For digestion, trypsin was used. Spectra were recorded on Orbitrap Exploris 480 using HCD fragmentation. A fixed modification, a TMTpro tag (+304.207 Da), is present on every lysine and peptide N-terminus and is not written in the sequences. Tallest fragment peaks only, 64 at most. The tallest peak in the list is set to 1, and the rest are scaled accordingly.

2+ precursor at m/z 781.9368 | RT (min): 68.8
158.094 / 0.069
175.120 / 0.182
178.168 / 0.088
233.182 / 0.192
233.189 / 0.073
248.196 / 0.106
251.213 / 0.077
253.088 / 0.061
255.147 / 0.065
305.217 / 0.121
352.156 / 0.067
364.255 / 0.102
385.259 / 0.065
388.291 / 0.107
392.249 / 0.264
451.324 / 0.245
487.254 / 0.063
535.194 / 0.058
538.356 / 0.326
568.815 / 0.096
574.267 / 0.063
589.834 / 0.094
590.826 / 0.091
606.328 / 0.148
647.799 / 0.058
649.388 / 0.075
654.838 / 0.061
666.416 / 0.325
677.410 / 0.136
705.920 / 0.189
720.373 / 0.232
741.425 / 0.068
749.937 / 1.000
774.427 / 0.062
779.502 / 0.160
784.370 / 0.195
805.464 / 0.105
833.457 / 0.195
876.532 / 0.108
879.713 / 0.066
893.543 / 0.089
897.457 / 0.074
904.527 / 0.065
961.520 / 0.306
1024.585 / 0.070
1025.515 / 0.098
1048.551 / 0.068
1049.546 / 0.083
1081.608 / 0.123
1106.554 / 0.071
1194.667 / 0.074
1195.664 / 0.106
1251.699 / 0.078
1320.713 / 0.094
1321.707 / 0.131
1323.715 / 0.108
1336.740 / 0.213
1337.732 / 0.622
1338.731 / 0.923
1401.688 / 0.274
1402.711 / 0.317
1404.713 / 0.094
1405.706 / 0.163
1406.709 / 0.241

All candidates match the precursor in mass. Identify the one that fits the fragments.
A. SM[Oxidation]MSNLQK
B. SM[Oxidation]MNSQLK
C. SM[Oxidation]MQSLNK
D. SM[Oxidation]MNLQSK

The answer is SM[Oxidation]MNLQSK, option D. Ion types: b and y; matched: 4 for A, 6 for B, 4 for C and 10 for D.

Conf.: high
Could also be: SMM[Oxidation]NLQSK - very low
Annotation, assuming the first: 305.217 -> intact tag | 364.255 -> a1 | 392.249 -> b1 | 451.324 -> y1 | 538.356 -> y2 | 606.328 -> b3-CH4SO | 649.388 -> y3-NH3 | 666.416 -> y3 | 720.373 -> b4-CH4SO | 749.937 -> parent-CH4SO++ | 779.502 -> y4 | 784.370 -> b4 | 833.457 -> b5-CH4SO | 893.543 -> y5 | 897.457 -> b5 | 961.520 -> b6-CH4SO | 1024.585 -> y6 | 1025.515 -> b6 | 1048.551 -> b7-CH4SO | 1049.546 -> b7-CH4SO M+1